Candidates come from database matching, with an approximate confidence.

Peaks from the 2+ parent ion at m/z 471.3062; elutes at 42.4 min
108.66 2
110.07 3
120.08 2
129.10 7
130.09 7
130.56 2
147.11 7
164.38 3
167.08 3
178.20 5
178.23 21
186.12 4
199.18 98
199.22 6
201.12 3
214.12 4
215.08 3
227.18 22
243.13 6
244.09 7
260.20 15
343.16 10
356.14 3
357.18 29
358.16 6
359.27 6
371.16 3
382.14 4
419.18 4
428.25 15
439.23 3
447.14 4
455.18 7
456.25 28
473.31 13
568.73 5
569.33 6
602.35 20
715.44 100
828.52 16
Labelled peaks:
147.11	y1 +K
260.20	y2 +L
359.27	y3 +V
473.31	y4 +N
602.35	y5 +E
715.44	y6 +I
828.52	y7 +I
227.18	b2 +LI
129.10	y1-H2O
130.09	y1-NH3
199.18	a2
186.12	internal-NV-CO
214.12	internal-NV
243.13	internal-IE
244.09	internal-EN
343.16	internal-ENV
357.18	internal-IEN
456.25	internal-IENV
Proposed peptide: LIIENVLK
Conf.: 99%
Mods: none
Chemical formula: C44H80N10O12
Calculated monoisotopic mass: 940.5957 Da
Matched intensity: 78%
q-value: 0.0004
Precursor neutral mass: 940.598 Da
Residues the ladder does not order: none

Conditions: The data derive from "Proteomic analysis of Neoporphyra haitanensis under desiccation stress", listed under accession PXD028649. This one is from Pyropia haitanensis. Recorded for this sample: material: thalli; treatment: desiccation to 5% relative water content. Peptides were produced with trypsin as the protease. Fragmentation was carried out by HCD, with Orbitrap Fusion Lumos as the instrument.